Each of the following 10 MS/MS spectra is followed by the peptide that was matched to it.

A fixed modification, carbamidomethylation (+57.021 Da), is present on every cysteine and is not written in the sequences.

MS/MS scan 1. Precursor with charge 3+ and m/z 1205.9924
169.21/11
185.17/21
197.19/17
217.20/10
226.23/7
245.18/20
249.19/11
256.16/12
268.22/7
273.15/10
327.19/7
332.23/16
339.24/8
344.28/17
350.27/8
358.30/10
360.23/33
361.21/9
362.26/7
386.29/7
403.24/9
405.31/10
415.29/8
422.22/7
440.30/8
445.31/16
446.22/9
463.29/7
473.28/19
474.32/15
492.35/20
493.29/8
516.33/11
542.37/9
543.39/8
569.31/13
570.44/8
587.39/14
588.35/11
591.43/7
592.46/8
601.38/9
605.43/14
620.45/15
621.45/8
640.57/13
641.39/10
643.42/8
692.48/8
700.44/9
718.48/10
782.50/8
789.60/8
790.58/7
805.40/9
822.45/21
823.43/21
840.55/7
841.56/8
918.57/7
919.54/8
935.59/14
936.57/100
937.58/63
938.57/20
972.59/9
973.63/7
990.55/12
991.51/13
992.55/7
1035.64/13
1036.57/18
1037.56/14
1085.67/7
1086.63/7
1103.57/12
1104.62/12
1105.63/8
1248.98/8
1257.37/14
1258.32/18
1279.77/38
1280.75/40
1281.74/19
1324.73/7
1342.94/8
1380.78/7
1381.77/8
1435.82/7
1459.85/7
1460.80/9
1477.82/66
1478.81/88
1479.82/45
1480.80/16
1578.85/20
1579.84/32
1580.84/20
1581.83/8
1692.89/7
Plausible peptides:
#1 LAATTFISQGIPVYLFSDITPTPFVPFTVSHLK(+8.01) (0.99)
Elemental formula: C168[13C]6H263N35[15N]2O46
Ions assigned: 268.22: y2; 405.31: y3; 492.35: y4; 591.43: y5; 692.48: y6; 936.57: y8; 1035.64: y9; 1279.77: y11; 640.57: y11 2+; 1380.78: y12; 1477.82: y13; 1578.85: y14; 1257.37: y22 2+; 1579.84: y28 2+; 185.17: b2; 256.16: b3; 605.43: b6; 718.48: b7; 805.40: b8; 990.55: b10; 1103.57: b11; 822.45: y7-NH3; 918.57: y8-H2O; 919.54: y8-NH3; 1459.85: y13-H2O; 1460.80: y13-NH3; 339.24: b4-H2O; 440.30: b5-H2O; 587.39: b6-H2O; 700.44: b7-H2O; 972.59: b10-H2O; 1085.67: b11-H2O; 493.29: y4 13C; 937.58: y8 13C; 973.63: b10-H2O 13C

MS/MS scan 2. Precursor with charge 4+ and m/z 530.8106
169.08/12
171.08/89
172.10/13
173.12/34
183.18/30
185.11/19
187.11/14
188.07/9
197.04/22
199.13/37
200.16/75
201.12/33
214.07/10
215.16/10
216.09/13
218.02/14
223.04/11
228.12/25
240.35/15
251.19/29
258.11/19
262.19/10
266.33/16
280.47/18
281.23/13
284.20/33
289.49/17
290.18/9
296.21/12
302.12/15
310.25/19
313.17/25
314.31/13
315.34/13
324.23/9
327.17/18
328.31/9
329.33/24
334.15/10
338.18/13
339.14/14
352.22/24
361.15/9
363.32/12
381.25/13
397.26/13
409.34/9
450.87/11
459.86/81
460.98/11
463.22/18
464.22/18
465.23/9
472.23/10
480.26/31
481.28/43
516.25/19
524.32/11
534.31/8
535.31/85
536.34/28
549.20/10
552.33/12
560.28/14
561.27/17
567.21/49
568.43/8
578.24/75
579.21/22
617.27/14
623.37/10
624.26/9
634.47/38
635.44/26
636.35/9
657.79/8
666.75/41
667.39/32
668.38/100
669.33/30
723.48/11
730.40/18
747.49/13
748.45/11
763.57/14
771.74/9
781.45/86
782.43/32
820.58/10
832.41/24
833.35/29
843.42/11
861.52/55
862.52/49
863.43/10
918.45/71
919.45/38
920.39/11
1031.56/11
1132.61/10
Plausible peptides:
#1 NTK(+8.01)EPPLSLTIHLTSPVVR(+10.01) (0.99)
Elemental formula: C82[13C]12H160N20[15N]6O28
Ions assigned: 185.11: y1; 284.20: y2; 480.26: y4; 668.38: y6; 781.45: y7; 918.45: y8; 459.86: y8 2+; 1031.56: y9; 516.25: y9 2+; 1132.61: y10; 623.37: y11 2+; 666.75: y12 2+; 723.48: y13 2+; 820.58: y15 2+; 216.09: b2; 352.22: b3; 481.28: b4; 578.24: b5; 338.18: b6 2+; 334.15: b3-H2O; 464.22: b4-NH3; 560.28: b5-H2O; 561.27: b5-NH3; 463.22: b4-H2O or y4-NH3; 567.21: y5 or y10 2+; 579.21: b5 13C; 669.33: y6 13C; 782.43: y7 13C; 919.45: y8 13C

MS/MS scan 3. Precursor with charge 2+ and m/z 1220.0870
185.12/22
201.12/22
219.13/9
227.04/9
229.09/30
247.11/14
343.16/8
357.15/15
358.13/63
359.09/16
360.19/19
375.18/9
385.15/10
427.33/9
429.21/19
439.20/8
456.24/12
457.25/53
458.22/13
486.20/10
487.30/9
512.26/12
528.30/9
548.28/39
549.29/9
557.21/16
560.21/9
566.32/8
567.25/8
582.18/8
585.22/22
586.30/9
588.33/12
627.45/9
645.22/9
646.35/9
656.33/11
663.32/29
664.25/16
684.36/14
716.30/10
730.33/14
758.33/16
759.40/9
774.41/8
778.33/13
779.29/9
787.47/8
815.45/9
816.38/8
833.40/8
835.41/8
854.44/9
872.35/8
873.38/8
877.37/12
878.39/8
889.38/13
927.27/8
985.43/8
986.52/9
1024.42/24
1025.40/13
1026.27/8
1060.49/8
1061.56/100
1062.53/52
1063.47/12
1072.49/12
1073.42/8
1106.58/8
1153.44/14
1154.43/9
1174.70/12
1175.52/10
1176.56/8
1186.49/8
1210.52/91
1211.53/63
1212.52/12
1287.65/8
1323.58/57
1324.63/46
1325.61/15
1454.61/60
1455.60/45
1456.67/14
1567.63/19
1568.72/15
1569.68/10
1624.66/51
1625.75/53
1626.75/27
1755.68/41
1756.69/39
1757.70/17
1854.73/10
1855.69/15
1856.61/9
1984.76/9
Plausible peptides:
#1 AGVPMEVMGLMLGEFVDDYTVR(+10.01) (0.99)
Elemental formula: C101[13C]6H169N21[15N]4O33S3
Ions assigned: 185.12: y1; 385.15: y3; 548.28: y4; 663.32: y5; 778.33: y6; 877.37: y7; 1024.42: y8; 1153.44: y9; 1210.52: y10; 1323.58: y11; 1454.61: y12; 1567.63: y13; 1624.66: y14; 1755.68: y15; 1854.73: y16; 1106.58: y19 2+; 456.24: b5; 585.22: b6; 684.36: b7; 815.45: b8; 872.35: b9; 985.43: b10; 645.22: y5-H2O; 567.25: b6-H2O; 557.21: a6; 656.33: a7; 549.29: y4 13C; 586.30: b6 13C; 664.25: y5 13C; 1025.40: y8 13C; 1154.43: y9 13C; 1324.63: y11 13C; 1455.60: y12 13C; 1568.72: y13 13C; 1625.75: y14 13C; 1756.69: y15 13C

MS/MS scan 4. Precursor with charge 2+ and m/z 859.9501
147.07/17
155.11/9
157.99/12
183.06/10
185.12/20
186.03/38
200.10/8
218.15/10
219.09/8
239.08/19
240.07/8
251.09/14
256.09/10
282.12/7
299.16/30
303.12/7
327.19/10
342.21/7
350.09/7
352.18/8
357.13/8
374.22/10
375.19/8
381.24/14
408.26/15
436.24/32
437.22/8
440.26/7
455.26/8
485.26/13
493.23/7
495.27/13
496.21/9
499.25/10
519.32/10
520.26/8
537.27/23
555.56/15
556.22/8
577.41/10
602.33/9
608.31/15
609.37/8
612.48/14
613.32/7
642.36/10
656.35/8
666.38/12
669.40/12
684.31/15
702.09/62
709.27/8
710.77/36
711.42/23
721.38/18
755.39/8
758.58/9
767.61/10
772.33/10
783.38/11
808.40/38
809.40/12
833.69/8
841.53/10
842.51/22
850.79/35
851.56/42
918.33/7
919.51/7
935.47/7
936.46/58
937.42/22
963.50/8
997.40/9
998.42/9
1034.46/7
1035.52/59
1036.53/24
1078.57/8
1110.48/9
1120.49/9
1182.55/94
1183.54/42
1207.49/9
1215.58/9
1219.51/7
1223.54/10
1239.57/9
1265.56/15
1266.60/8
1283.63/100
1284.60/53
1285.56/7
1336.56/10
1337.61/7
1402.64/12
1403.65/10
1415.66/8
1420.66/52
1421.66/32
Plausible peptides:
#1 NAIHTFVQSGSHLAAR(+10.01) (0.99)
Elemental formula: C68[13C]6H117N21[15N]4O22
Ions assigned: 185.12: y1; 256.09: y2; 327.19: y3; 440.26: y4; 577.41: y5; 721.38: y7; 808.40: y8; 936.46: y9; 1035.52: y10; 1182.55: y11; 1283.63: y12; 642.36: y12 2+; 1420.66: y13; 710.77: y13 2+; 767.61: y14 2+; 186.03: b2; 299.16: b3; 436.24: b4; 537.27: b5; 684.31: b6; 783.38: b7; 239.08: y2-NH3; 918.33: y9-H2O; 1402.64: y13-H2O; 282.12: b3-NH3; 519.32: b5-H2O; 666.38: b6-H2O; 157.99: a2; 408.26: a4; 656.35: a6; 755.39: a7; 850.79: precursor-H2O 2+; 437.22: b4 13C; 809.40: y8 13C; 937.42: y9 13C; 1036.53: y10 13C; 1183.54: y11 13C; 1284.60: y12 13C; 1421.66: y13 13C

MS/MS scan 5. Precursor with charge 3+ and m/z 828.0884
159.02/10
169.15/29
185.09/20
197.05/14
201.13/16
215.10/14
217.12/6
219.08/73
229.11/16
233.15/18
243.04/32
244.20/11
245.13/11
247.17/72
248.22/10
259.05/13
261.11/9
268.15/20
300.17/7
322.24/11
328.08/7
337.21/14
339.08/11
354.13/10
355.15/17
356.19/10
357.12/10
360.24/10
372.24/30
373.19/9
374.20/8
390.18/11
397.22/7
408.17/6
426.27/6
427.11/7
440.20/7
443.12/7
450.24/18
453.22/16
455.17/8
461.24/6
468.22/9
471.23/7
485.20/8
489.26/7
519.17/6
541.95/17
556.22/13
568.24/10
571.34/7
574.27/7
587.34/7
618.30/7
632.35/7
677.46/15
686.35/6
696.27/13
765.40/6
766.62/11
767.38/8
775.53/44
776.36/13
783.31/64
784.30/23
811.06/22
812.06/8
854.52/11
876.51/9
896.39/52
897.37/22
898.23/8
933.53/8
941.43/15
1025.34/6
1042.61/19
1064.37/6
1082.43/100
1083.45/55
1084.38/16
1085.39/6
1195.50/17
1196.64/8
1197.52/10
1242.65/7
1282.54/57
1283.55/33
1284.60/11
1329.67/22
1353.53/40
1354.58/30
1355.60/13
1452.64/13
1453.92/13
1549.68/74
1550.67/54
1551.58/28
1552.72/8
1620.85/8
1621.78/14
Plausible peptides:
#1 VFLEELMAPVASIWLSQDMHR(+10.01) (0.99)
Elemental formula: C106[13C]6H174N24[15N]4O31S2
Ions assigned: 185.09: y1; 322.24: y2; 453.22: y3; 568.24: y4; 696.27: y5; 783.31: y6; 896.39: y7; 1082.43: y8; 541.95: y8 2+; 1195.50: y9; 1282.54: y10; 1353.53: y11; 677.46: y11 2+; 1452.64: y12; 485.20: y12 3+; 1549.68: y13; 775.53: y13 2+; 1620.85: y14; 811.06: y14 2+; 876.51: y15 2+; 247.17: b2; 360.24: b3; 489.26: b4; 245.13: b4 2+; 618.30: b5; 765.40: y6-H2O; 1064.37: y8-H2O; 229.11: b2-H2O; 471.23: b4-H2O; 556.22: b10-H2O 2+; 219.08: a2; 461.24: a4; 159.02: immonium W; 784.30: y6 13C; 897.37: y7 13C; 1083.45: y8 13C; 1196.64: y9 13C; 1283.55: y10 13C; 1354.58: y11 13C; 1550.67: y13 13C

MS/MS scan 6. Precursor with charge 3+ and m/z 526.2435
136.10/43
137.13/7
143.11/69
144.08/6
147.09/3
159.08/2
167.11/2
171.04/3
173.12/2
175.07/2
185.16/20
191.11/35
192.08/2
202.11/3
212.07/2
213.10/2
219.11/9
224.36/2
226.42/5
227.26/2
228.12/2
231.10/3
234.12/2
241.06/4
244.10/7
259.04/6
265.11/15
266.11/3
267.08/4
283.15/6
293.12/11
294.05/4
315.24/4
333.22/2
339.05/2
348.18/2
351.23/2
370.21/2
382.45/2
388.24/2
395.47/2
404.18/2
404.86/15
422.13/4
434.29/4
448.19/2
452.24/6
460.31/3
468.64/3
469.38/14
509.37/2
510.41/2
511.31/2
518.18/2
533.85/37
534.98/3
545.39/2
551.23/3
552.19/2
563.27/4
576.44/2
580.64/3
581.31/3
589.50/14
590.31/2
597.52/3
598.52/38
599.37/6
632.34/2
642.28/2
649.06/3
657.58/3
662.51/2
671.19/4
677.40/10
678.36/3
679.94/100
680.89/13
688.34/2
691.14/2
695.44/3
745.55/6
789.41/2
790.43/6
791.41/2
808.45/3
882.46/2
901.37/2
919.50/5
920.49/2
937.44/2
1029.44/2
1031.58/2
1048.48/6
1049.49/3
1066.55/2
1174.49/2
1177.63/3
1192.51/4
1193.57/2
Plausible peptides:
#1 SMYEEEINETR(+10.01)R(+10.01) (0.99)
Elemental formula: C51[13C]12H101N11[15N]8O25S
Ions assigned: 185.16: y1; 351.23: y2; 452.24: y3; 581.31: y4; 695.44: y5; 808.45: y6; 404.86: y6 2+; 937.44: y7; 469.38: y7 2+; 1066.55: y8; 533.85: y8 2+; 598.52: y9 2+; 679.94: y10 2+; 745.55: y11 2+; 219.11: b2; 434.29: y3-H2O; 677.40: y5-H2O; 589.50: y9-H2O 2+; 191.11: a2; 136.10: immonium Y

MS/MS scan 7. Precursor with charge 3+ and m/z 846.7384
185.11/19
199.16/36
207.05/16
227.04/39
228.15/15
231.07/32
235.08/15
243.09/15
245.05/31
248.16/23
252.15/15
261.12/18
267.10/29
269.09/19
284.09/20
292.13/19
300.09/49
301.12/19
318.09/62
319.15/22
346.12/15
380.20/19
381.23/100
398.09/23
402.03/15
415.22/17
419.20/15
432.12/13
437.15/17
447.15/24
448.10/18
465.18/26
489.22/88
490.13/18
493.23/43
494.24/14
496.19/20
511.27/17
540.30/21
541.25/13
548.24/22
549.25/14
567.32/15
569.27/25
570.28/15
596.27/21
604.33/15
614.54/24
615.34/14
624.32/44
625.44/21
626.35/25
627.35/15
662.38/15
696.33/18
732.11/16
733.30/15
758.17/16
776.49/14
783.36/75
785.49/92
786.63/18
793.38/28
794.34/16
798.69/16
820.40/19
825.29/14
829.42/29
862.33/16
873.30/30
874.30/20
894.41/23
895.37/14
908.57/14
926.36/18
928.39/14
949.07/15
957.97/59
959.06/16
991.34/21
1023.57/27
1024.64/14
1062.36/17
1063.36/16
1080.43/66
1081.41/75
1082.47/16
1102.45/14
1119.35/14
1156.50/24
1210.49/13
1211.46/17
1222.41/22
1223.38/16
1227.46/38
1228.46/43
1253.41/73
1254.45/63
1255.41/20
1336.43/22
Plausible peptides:
#1 ILEHMPVSNQK(+8.01)PDTDEAEDPEK(+8.01) (0.99)
Elemental formula: C94[13C]12H168N24[15N]4O41S
Ions assigned: 284.09: y2; 381.23: y3; 496.19: y4; 696.33: y6; 825.29: y7; 1253.41: y11; 957.97: y17 2+; 1023.57: y18 2+; 227.04: b2; 493.23: b4; 624.32: b5; 820.40: b7; 511.27: b9 2+; 267.10: y2-NH3; 199.16: a2; 596.27: a5; 1156.50: y10 or y20 2+; 494.24: b4 13C; 625.44: b5 13C; 1254.45: y11 13C

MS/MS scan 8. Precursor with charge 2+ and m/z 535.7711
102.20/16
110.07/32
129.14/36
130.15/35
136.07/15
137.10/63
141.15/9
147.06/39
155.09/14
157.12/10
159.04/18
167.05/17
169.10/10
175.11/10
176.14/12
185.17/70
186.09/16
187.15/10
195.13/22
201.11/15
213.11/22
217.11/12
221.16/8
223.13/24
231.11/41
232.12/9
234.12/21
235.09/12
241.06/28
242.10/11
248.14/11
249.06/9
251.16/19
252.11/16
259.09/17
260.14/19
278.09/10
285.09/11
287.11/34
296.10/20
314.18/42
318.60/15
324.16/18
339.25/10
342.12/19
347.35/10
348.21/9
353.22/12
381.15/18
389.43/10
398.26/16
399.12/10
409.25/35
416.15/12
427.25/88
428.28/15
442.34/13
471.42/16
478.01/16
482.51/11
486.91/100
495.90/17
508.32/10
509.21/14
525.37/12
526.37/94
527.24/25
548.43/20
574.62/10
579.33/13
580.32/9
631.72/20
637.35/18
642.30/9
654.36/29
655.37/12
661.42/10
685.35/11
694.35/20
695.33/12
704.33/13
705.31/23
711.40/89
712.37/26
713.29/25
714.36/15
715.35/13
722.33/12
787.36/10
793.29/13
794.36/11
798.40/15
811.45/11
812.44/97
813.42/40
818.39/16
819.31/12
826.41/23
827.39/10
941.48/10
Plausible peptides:
#1 EETGQVLER(+10.01) (0.99)
Elemental formula: C37[13C]6H73N9[15N]4O18
Ions assigned: 185.17: y1; 314.18: y2; 427.25: y3; 526.37: y4; 654.36: y5; 711.40: y6; 812.44: y7; 941.48: y8; 471.42: y8 2+; 259.09: b2; 409.25: y3-H2O; 508.32: y4-H2O; 637.35: y5-NH3; 694.35: y6-NH3; 241.06: b2-H2O; 342.12: b3-H2O; 231.11: a2; 428.28: y3 13C; 655.37: y5 13C; 712.37: y6 13C; 813.42: y7 13C

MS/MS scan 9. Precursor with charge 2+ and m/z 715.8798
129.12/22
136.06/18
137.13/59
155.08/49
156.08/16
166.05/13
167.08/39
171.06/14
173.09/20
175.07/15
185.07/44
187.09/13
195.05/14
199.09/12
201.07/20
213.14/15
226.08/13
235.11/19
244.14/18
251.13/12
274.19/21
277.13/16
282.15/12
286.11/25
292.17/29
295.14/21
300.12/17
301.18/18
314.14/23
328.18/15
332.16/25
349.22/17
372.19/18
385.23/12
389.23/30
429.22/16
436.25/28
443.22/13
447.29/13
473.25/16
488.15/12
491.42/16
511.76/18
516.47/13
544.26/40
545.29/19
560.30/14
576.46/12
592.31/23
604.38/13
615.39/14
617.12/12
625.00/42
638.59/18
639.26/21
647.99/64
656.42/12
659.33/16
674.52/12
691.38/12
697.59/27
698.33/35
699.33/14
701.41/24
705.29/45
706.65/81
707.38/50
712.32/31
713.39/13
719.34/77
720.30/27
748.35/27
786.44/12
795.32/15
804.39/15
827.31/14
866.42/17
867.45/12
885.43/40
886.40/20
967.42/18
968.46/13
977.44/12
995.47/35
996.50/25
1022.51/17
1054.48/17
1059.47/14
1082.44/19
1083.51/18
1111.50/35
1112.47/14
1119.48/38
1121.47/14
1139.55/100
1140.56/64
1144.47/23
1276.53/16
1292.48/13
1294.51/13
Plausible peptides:
#1 R(+10.01)QPVLDFESGHK(+8.01) (0.99)
Elemental formula: C50[13C]12H97N13[15N]6O19
Ions assigned: 155.08: y1; 292.17: y2; 349.22: y3; 436.25: y4; 712.32: y6; 827.31: y7; 295.14: b2; 604.38: b5; 719.34: b6; 866.42: b7; 995.47: b8; 1082.44: b9; 1139.55: b10; 1276.53: b11; 137.13: y1-H2O; 274.19: y2-H2O; 332.16: y3-NH3; 1022.51: y9-NH3; 1119.48: y10-NH3; 277.13: b2-H2O; 473.25: b4-H2O; 701.41: b6-H2O; 977.44: b8-H2O; 1121.47: b10-H2O; 706.65: precursor-H2O 2+; 713.39: y6 13C; 720.30: b6 13C; 867.45: b7 13C; 996.50: b8 13C; 1140.56: b10 13C

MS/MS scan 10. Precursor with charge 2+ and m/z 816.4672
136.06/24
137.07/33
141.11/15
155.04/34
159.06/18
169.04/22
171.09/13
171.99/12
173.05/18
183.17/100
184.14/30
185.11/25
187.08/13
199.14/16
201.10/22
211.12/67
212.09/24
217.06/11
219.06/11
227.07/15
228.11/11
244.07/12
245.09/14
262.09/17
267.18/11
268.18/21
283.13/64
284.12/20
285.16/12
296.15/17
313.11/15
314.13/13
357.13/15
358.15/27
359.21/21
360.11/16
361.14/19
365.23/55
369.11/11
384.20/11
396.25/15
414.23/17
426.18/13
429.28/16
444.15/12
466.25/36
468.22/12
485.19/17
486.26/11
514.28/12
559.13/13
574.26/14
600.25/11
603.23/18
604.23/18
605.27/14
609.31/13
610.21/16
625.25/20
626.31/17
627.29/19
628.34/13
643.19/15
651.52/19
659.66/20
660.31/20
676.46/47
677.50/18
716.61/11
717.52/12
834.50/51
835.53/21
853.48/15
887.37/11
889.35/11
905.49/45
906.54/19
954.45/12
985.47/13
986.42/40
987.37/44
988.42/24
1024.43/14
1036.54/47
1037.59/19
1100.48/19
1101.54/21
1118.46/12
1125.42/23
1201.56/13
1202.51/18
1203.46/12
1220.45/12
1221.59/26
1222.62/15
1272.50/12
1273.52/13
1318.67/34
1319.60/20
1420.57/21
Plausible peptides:
#1 ISLPGQMAGTPITPLK(+8.01) (0.99)
Elemental formula: C67[13C]6H126N16[15N]2O21S
Ions assigned: 155.04: y1; 268.18: y2; 365.23: y3; 466.25: y4; 676.46: y6; 834.50: y8; 905.49: y9; 1036.54: y10; 1221.59: y12; 1318.67: y13; 201.10: b2; 314.13: b3; 468.22: b5; 137.07: y1-H2O; 296.15: b3-H2O; 173.05: a2; 677.50: y6 13C; 835.53: y8 13C; 906.54: y9 13C; 1037.59: y10 13C; 1222.62: y12 13C; 1319.60: y13 13C

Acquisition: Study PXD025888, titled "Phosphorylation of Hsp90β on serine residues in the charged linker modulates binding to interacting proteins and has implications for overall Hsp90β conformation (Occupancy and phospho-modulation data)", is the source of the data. The specimen is from Homo sapiens. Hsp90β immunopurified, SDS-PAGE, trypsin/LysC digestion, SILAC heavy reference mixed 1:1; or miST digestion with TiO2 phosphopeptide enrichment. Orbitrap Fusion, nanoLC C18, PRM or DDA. Which instrument? Orbitrap Fusion. Fragment masses are of low resolution, good to about 0.5 m/z.